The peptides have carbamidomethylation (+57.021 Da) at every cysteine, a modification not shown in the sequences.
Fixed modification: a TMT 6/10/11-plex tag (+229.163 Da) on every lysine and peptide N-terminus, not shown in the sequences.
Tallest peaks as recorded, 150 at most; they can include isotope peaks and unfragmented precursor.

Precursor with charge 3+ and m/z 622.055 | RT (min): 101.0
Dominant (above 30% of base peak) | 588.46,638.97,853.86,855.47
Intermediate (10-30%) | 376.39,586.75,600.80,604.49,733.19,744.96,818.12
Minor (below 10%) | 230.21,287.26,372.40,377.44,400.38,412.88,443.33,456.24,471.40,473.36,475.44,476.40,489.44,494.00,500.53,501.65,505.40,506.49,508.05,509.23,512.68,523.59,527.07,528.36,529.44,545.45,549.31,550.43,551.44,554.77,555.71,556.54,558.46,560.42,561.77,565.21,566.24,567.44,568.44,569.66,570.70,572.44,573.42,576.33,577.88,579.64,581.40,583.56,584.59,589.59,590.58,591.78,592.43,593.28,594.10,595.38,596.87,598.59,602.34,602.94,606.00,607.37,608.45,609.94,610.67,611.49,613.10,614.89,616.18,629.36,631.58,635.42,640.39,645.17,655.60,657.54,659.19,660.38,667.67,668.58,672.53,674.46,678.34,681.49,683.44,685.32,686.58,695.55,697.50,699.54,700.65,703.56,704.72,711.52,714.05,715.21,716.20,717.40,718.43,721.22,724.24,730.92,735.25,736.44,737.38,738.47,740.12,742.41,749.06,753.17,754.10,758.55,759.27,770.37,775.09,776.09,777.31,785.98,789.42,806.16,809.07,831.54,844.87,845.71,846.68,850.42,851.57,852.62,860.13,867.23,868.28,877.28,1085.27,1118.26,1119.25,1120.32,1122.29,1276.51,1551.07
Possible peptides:
* GIAGEKFDIVK | 0.99
Modifications: only the fixed ones
Explained intensity: 37%
Cleavages seen: 9 of 10
Protein: Arfaptin-2 (ARFIP2, P53365)
Organism: Homo sapiens
Ion assignments:
b1 287.26
a2 372.40
y1 376.39
y1 iso1 377.44
b2 400.38
b3 471.40
y2 475.44
y2 iso1 476.40
b6(2+) 508.05
b7(2+) 581.40
y3 588.46
y3 iso1 589.59
y6(2+) 604.49
precursor-H2O(3+) 616.18
b8(2+) 638.97
b5 657.54
b9(2+) 695.55
y8(2+) 697.50
y4 703.56
y4 iso1 704.72
y9(2+) 733.19
b10(2+) 744.96

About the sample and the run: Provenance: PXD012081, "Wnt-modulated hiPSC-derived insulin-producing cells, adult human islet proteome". The sample comes from Homo sapiens. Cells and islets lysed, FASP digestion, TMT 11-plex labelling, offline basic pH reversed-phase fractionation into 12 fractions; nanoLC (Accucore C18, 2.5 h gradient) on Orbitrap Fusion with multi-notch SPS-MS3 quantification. Sample details: run type: fraction series; material: hiPSC-derived pancreatic endocrine cells and adult pancreatic islets (mixed in TMT pool); extract: basic pH reversed-phase peptide fraction. The digesting enzyme was trypsin. The measurements used Orbitrap Fusion as the mass spectrometer and CID for fragmentation. Low-resolution MS/MS; allow 0.5 m/z on fragment masses.